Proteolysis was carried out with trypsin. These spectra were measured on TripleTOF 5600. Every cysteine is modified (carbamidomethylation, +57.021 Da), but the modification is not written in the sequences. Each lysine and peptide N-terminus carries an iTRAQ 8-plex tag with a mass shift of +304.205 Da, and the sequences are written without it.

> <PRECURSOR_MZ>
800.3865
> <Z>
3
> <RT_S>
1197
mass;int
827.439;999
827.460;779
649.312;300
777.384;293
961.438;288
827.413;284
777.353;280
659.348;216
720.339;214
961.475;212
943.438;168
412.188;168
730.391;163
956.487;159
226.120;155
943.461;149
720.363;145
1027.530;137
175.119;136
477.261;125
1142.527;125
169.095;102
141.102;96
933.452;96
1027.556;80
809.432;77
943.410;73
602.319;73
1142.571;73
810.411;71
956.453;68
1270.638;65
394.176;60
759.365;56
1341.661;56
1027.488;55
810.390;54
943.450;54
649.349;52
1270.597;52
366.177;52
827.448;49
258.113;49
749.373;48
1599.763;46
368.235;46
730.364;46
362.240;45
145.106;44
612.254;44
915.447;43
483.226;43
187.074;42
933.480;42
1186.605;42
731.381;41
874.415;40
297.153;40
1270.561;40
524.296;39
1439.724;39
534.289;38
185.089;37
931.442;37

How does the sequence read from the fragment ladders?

The 3+ precursor at m/z 800.3865 corresponds to a neutral mass of 2398.138 Da.

From the C-terminus, the y series, with water plus one proton (19.018) as its origin:
y1 175.119: +156.101 = R
y(n) 602.319: +427.200 = a stretch of undetermined residues
y(n) 659.348: +57.029 = G
y(n) 730.391: +71.043 = A
y(n) 827.439: +97.048 = P
y(n) 956.487: +129.048 = E
y(n) 1027.530: +71.043 = A
y(n) 1270.597: +243.067 = perhaps D + Q, or E + N (order unknown)
From the end of the y ladder to the whole peptide (MH+): 1128.55 = a stretch of undetermined residues

Stepping through the b ions from the N-terminus, beginning from a proton (1.007):
b1 362.240: +361.233 = G with the terminal +304.21
b2 477.261: +115.021 = D
b3 534.289: +57.028 = G
b4 649.312: +115.023 = D
b5 720.339: +71.027 = A
b6 777.353: +57.014 = G
b7 874.415: +97.062 = P
b8 961.438: +87.023 = S

The complement of y 1270.597 lies 168.12 from b 961.438: a stretch of undetermined residues

Together the steps give GDGDAGPS(168.12 Da)(243.067 Da)AEPAG(427.200 Da)R, with each open stretch written as its mass.

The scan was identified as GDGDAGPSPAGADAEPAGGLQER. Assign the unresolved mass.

168.12 Da is PA, whose residues add up to 168.090.
243.067 Da is GAD, whose residues add up to 243.086.
427.200 Da is GLQE, whose residues add up to 427.207.
Whole peptide: calculated 2398.130 Da, measured 2398.138.

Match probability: 0.99
Peak annotations: y1 175.119, AGP internal 226.120, b1 362.240, b2 477.261, b3 534.289, y5 602.319, b4 649.312, y6 659.348, b5 720.339, y7 730.391, a6 749.373, b6-H2O 759.365, b6 777.353, y8-H2O 809.432, y8-NH3 810.411, y8 827.439, b7 874.415, y20^2+ 933.452, b8-H2O 943.438, y9 956.487, b8 961.438, y10 1027.530, y11 1142.527, y13 1270.597, y14 1341.661